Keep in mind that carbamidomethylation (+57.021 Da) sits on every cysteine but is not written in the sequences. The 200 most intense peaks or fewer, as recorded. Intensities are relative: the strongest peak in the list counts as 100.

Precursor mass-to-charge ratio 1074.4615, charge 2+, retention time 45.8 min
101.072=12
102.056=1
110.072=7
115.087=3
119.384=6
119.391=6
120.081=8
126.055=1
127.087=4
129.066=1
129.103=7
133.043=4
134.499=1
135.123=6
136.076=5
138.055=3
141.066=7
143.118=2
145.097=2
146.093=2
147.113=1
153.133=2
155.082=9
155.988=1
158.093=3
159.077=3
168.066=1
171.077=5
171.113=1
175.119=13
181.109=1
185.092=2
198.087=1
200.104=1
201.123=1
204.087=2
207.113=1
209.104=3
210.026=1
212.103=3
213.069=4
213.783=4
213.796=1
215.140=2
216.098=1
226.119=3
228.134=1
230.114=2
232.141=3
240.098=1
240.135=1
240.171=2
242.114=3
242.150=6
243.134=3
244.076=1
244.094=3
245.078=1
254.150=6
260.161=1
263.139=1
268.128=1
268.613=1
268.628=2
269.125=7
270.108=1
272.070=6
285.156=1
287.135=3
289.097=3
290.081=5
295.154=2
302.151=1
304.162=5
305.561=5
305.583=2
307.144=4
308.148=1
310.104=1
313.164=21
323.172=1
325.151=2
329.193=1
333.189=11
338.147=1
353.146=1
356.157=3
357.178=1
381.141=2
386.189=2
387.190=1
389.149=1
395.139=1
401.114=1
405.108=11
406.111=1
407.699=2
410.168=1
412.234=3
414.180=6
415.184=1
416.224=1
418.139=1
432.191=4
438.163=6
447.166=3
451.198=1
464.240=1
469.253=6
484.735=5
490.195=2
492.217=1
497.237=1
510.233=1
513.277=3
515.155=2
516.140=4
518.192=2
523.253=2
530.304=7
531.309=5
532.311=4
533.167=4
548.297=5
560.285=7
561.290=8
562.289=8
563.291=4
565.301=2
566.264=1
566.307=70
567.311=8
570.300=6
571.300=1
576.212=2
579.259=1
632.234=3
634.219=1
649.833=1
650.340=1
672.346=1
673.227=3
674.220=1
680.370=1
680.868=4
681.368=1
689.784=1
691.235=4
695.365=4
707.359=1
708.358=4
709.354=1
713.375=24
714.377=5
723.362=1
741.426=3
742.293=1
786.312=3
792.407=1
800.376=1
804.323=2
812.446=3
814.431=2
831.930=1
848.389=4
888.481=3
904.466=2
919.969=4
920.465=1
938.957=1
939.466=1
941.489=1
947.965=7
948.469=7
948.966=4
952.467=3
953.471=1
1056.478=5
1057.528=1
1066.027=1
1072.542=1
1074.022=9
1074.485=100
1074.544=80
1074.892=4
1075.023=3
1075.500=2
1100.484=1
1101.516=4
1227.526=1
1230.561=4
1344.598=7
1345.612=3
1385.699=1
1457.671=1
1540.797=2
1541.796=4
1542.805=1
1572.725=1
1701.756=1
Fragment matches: imm Q 101.07, imm E 102.06, imm F 120.08, imm C(cam) 133.04, y1-H2O 135.12, b2-H2O 141.07, y1 153.13, b2 159.08, int. PGV 254.15, b3-H2O 269.13, b3-NH3 270.11, b3 287.14, y2-H2O 295.15, int. FPG 302.15, y2 313.16, int. INE 357.18, int. CEV 389.15, int. CED 405.11, int. CED isotope 406.11, y3 412.23, int. PGVC 414.18, int. PGVC isotope 415.18, int. QCE 418.14, b4 447.17, y4 469.25, int. CEDI 518.19, int. QCED 533.17, y5 566.31, y5 isotope 567.31, b5 576.21, b6-H2O 673.23, b6 691.24, y6 713.38, y6 isotope 714.38, b7-H2O 786.31, b7 804.32, y7 812.45, y8 941.49, y9 1101.52, y10 1230.56, y11 1344.60, y11 isotope 1345.61, y13 1572.73, y14 1701.76
Ranked matches:
#1 GTQCEDINECEVFPGVCK(+6) 0.99
Modifications: a heavy SILAC label on K18
Calculated mass: 2146.9065 Da
Precursor error: +0.9 ppm
Intensity explained: 31%
Protein match: Fibrillin-1 (Fbn1, Q61554)
Location: 907-924
Protein's organism: Mus musculus
Order not shown by the fragments: G1-T2

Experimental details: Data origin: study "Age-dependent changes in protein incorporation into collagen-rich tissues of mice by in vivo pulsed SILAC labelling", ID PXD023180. Sample: Mus musculus. The sample: treatment: pulsed SILAC heavy lysine diet. The digestion used trypsin. Fragmentation type: HCD.